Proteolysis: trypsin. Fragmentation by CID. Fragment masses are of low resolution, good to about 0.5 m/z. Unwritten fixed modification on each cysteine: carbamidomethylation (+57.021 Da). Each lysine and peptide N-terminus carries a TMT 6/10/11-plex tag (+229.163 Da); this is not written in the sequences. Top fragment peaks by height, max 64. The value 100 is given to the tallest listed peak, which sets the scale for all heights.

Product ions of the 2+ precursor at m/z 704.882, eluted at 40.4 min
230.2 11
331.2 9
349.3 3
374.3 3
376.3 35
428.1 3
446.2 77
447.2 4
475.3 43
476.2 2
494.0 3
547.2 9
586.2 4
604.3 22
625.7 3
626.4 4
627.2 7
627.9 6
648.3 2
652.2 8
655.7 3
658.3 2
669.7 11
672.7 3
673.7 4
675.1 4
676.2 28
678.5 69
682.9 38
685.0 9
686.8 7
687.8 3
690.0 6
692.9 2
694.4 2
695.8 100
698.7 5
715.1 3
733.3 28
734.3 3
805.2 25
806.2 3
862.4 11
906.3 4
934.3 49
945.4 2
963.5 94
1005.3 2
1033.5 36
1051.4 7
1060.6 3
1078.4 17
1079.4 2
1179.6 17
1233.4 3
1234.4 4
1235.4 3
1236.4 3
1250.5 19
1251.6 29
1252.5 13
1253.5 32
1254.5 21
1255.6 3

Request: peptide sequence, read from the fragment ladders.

The precursor's neutral mass is 1407.749 Da, given m/z 704.882 and charge 2+.

y ladder from the C-terminus, baseline water + proton = 19.018:
y1 376.3: +357.3 = K(+229.16)
y2 475.3: +99.0 = V
y3 604.3: +129.0 = E
y4 733.3: +129.0 = E
y5 862.4: +129.1 = E
y6 963.5: +101.1 = T
y7 1078.4: +114.9 = D
MH+ - last y ion: 330.4 = T with the terminal +229.16

Start at 1.007 (a proton) and follow the b series from the N-terminus:
b1 331.2: +330.2 = T with the terminal +229.16
b2 446.2: +115.0 = D
b3 547.2: +101.0 = T
b4 676.2: +129.0 = E
b5 805.2: +129.0 = E
b6 934.3: +129.1 = E
b7 1033.5: +99.2 = V
Last b -> MH+ - H2O (whole peptide): 357.2 = K(+229.16)

The spectrum matches TDTEEEVK, whose calculated mass is 1407.750 Da.

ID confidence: 0.99
Ion assignments: 331.2 = b1; 376.3 = y1; 428.1 = b2-H2O; 446.2 = b2; 447.2 = b2 M+1; 475.3 = y2; 476.2 = y2 M+1; 547.2 = b3; 604.3 = y3; 648.3 = a4; 658.3 = b4-H2O; 676.2 = b4; 695.8 = prec-H2O++; 733.3 = y4; 734.3 = y4 M+1; 805.2 = b5; 806.2 = b5 M+1; 862.4 = y5; 934.3 = b6; 945.4 = y6-H2O; 963.5 = y6; 1033.5 = b7; 1060.6 = y7-H2O; 1078.4 = y7; 1079.4 = y7 M+1